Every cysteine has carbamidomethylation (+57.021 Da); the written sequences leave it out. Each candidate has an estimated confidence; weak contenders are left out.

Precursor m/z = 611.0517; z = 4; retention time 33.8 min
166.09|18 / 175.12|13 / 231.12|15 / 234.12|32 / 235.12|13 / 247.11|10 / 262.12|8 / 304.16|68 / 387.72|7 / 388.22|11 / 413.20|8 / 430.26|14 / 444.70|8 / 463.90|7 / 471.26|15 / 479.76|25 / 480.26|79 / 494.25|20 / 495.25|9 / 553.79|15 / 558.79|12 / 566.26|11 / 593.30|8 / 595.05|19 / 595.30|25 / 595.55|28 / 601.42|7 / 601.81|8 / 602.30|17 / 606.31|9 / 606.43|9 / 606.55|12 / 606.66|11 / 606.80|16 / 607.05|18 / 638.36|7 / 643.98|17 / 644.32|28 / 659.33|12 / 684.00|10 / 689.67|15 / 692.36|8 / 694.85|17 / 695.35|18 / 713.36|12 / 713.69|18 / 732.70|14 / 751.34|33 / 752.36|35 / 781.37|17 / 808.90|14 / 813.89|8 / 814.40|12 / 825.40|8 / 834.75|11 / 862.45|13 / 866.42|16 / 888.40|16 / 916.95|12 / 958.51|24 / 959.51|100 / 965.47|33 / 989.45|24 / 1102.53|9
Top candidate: VM(ox)KHPTDLDASKITHGQFDER
Estimated confidence: 99%
Not ruled out: -
Chemical formula: C104H165N31O35S
Theoretical neutral mass: 2440.1805 Da
Error: -1.2 ppm
Intensity explained: 53%
Backbone bonds with an ion: 17 of 20
Source protein: Creatine kinase S-type, mitochondrial (Ckmt2, Q6P8J7)
Position in protein: 138-158
Organism: Mus musculus
Order taken from the database: S11-K12, G16-Q17, F18-D19
What each peak is: y2 = 304.16 | y13 2+ = 752.36 | y6 = 751.34 | y17 2+ = 965.47 | y17 3+ 13C = 644.32 | p-CH4SO 4+ 13C2 = 595.55 | p-CH4SO 4+ 13C = 595.30 | y8 = 989.45 | b4-H2O = 494.25 | p-CH4SO 4+ = 595.05 | y12 2+ 13C = 695.35 | p-NH3 4+ 13C = 607.05 | y17 3+ = 643.98 | y12 2+ = 694.85 | y20 3+ = 781.37 | y15 2+ = 866.42 | y7 = 888.40 | p-NH3 4+ = 606.80 | y18 3+ = 689.67 | y14 2+ = 808.90 | y1 = 175.12 | p-H2O 4+ = 606.55 | b19 3+ = 713.36 | y11 2+ = 659.33 | y16 2+ = 916.95 | p 3+ = 814.40 | y4 = 566.26 | b2 = 247.11 | y9 = 1102.53 | b4-NH3 = 495.25 | b7 2+ = 413.20 | b7 = 825.40 | y7 2+ = 444.70 | b6-H2O = 692.36

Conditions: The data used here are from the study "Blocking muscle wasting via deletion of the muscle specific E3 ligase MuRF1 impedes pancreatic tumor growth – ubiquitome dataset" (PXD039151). The sample under study is from Mus musculus. Sample details: material: tibialis anterior muscle (pooled); extract: diGly (K-ε-GG) ubiquitin remnant peptide enrichment. Digestion was done with trypsin. Fragment spectra were generated by HCD and measured on Orbitrap Fusion Lumos.